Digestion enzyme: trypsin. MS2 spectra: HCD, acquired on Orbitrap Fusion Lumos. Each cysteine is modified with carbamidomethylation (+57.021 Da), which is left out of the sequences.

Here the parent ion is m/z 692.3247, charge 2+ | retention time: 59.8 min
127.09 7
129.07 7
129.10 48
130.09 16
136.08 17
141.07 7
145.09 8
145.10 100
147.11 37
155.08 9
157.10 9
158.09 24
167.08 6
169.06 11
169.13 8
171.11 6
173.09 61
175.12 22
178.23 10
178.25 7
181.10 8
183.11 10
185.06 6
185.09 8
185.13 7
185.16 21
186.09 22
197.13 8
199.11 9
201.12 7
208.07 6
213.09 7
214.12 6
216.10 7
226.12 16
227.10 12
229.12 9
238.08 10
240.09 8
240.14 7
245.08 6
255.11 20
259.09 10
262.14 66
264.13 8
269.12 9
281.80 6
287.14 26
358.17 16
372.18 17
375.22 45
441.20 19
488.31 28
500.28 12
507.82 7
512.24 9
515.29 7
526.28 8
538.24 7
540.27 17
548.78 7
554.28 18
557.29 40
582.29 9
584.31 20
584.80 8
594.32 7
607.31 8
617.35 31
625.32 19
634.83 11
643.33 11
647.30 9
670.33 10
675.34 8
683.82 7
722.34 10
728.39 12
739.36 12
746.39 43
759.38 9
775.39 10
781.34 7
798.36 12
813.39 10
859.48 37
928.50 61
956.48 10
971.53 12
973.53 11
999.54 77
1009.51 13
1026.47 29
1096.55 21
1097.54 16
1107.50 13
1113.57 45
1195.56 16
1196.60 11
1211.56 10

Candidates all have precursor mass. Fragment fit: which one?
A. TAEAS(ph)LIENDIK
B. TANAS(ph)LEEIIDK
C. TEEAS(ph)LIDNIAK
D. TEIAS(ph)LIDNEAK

TANAS(ph)LEEIIDK, option B. Counting the matched b and y ions gives 4 for A, 12 for B, 1 for C and 1 for D.

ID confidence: 0.99
Ions assigned:
ion	m/z
y1-H2O	129.10
y1-NH3	130.09
a2	145.10
y1	147.11
b2-H2O	155.08
AN-CO internal	158.09
b2	173.09
AN internal	186.09
ID-CO internal	201.12
ID internal	229.12
EE internal	259.09
y2	262.14
b3-H2O	269.12
b3	287.14
b4	358.17
LEE internal	372.18
y3	375.22
y4	488.31
y9-H3PO4++	500.28
b6-H3PO4	540.27
y10-H3PO4++	557.29
y5	617.35
parent-H3PO4++	643.33
y6	746.39
b8-H3PO4	798.36
y7	859.48
y8-H3PO4	928.50
y9-H3PO4	999.54
y8	1026.47
y10-H3PO4	1113.57
y10	1211.56